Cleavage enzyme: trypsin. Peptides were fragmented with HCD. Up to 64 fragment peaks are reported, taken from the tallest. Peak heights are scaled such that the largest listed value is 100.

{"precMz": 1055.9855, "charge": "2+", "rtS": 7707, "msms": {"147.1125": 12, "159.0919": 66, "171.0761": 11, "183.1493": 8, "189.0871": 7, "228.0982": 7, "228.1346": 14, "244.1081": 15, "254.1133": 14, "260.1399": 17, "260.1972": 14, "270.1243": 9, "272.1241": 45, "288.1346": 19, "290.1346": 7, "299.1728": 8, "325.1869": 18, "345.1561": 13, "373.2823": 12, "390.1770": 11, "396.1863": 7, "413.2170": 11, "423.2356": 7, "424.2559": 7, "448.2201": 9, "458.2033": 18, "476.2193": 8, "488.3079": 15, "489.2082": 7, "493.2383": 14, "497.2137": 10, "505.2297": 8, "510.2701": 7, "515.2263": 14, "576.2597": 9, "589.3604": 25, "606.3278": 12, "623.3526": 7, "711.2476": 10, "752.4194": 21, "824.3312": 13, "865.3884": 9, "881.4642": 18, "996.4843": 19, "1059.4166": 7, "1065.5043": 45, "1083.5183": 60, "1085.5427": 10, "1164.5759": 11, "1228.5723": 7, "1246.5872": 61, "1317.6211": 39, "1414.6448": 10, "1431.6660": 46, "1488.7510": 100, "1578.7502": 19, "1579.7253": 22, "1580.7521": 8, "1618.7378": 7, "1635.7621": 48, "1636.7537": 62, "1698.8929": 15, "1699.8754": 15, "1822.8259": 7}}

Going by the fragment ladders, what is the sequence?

The precursor, m/z 1055.9855 with charge state 2+, has neutral mass 2109.956 Da.

The y ladder begins at 19.018 (water plus a proton) and is read from the C-terminus:
y1 147.1125: +128.0947 = K
y2 260.1972: +113.0847 = L/I
y3 373.2823: +113.0851 = L/I
y4 488.3079: +115.0256 = D
y5 589.3604: +101.0525 = T
y6 752.4194: +163.0590 = Y
y7 881.4642: +129.0448 = E
y8 996.4843: +115.0201 = D
y9 1083.5183: +87.0340 = S
y10 1246.5872: +163.0689 = Y
y11 1317.6211: +71.0339 = A
y12 1431.6660: +114.0449 = N
y13 1578.7502: +147.0842 = F
y14 1635.7621: +57.0119 = G
Beyond the last y ion, up to the whole peptide (MH+): 475.20 = a stretch of undetermined residues

b series, read from the N-terminus, beginning at a proton (1.007):
b2 189.0871: +188.0798 = a gap (could be G + M, or S + T, in either order)
b3 290.1346: +101.0475 = T
b4 476.2193: +186.0847 = W
b? 865.3884: +389.1691 = a stretch of undetermined residues

Together the steps give (188.0798 Da)TWGFNAYSDEYTDLLK, with each open stretch written as its mass. L stands for leucine or isoleucine, which have the same mass.

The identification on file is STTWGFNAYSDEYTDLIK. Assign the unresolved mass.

ST accounts for the 188.0798 gap (calc. 188.080).
Peptide mass: 2109.953 Da (calculated).

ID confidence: high
Explained peaks: 147.1125 [y1], 159.0919 [immonium W], 171.0761 [b2-18], 189.0871 [b2], 244.1081 [internal WG], 260.1399 [internal TW-28], 260.1972 [y2], 270.1243 [internal TW-18], 272.1241 [b3-18], 288.1346 [internal TW], 290.1346 [b3], 345.1561 [internal TWG], 373.2823 [y3], 390.1770 [internal GFNA], 448.2201 [a4], 458.2033 [b4-18], 476.2193 [b4], 488.3079 [y4], 515.2263 [b5-18], 589.3604 [y5], 752.4194 [y6], 865.3884 [b8], 881.4642 [y7], 996.4843 [y8], 1065.5043 [y9-18], 1083.5183 [y9], 1228.5723 [y10-18], 1246.5872 [y10], 1317.6211 [y11], 1414.6448 [y12-17], 1431.6660 [y12], 1578.7502 [y13], 1618.7378 [y14-17], 1635.7621 [y14], 1636.7537 [y14 isotope]
Looks chimeric with: LNANPIPVQVPIGMEDTFR (2+), giving 228.1346 [b2], 299.1728 [b3], 413.2170 [b4], 423.2356 [y3], 510.2701 [b5], 623.3526 [b6], 1164.5759 [y10], 1488.7510 [y13], 1698.8929 [y15]